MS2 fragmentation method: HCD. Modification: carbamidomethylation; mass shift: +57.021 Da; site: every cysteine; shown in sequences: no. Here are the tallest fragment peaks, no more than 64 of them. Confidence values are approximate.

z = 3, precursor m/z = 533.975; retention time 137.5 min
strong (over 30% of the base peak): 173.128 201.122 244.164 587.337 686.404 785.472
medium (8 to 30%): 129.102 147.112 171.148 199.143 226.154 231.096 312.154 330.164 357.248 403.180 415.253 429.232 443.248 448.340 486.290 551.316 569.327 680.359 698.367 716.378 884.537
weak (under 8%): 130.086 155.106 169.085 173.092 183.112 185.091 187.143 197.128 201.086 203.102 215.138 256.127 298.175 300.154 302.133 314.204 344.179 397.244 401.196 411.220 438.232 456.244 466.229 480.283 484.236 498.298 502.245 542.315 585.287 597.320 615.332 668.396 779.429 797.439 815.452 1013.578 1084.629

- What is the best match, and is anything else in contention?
  #1 SLLTTAEVVVTEIPK (confidence 0.99)

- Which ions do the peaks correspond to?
  129.10 y1-18, 130.09 y1-17, 147.11 y1, 171.15 internal VV-28, 173.09 internal TA, 173.13 a2, 183.11 b2-18, 185.09 internal TT-18, 187.14 internal LT-28, 197.13 internal LT-18, 199.14 internal VV, 201.09 internal AE, 201.12 b2, 203.10 internal TT, 215.14 internal LT, 226.15 y2-18, 231.10 internal TE, 244.16 y2, 300.15 internal AEV, 302.13 internal TAE, 312.15 internal VTE-18, 314.20 b3, 330.16 internal VTE, 344.18 internal TEI, 357.25 y3, 397.24 b4-18, 403.18 internal TTAE, 415.25 b4, 429.23 internal VVTE, 443.25 internal VTEI, 486.29 y4, 569.33 b6-18, 587.34 b6, 668.40 y6-18, 686.40 y6, 698.37 b7-18, 716.38 b7, 785.47 y7, 797.44 b8-18, 815.45 b8, 884.54 y8, 1013.58 b10, 1084.63 y10

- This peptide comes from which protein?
  60 kDa heat shock protein, mitochondrial (HSPD1, P10809), residues 537 to 551.

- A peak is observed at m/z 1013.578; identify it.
  Assignment for m/z 1013.578: b10, i.e. the first 10 residues (SLLTTAEVVV), charge 1+.

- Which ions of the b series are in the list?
  b2, b3, b4, b6, b7, b8 and b10.

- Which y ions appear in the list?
  y1, y2, y3, y4, y6, y7, y8 and y10.